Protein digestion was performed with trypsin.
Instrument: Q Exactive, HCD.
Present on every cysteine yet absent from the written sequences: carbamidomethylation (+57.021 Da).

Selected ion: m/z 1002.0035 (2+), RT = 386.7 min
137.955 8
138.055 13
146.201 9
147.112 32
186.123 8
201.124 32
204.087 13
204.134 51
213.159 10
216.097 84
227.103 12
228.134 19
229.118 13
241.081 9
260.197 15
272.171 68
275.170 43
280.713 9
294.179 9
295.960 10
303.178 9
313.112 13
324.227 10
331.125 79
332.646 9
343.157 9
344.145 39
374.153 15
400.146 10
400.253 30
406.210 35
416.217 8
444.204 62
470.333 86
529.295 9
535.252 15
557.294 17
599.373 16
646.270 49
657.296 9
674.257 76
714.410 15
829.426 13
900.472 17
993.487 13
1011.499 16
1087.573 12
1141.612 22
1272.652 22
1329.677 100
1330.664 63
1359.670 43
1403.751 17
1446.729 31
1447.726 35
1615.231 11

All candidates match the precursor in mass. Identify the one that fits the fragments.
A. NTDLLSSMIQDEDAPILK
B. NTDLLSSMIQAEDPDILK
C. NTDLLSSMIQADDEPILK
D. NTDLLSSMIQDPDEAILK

Option C. b and y ion matches: 12 for A, 12 for B, 15 for C and 11 for D.

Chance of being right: 99%
Assigned peaks: 147.112 y1, 216.097 b2, 260.197 y2, 313.112 b3-H2O, 324.227 internal PIL, 331.125 b3, 444.204 b4, 470.333 y4, 529.295 a5, 557.294 b5, 599.373 y5, 714.410 y6, 829.426 y7, 900.472 y8, 993.487 prec-NH3²⁺, 1011.499 y9-NH3, 1141.612 y10, 1272.652 y11, 1359.670 y12, 1446.729 y13, 1447.726 y13+i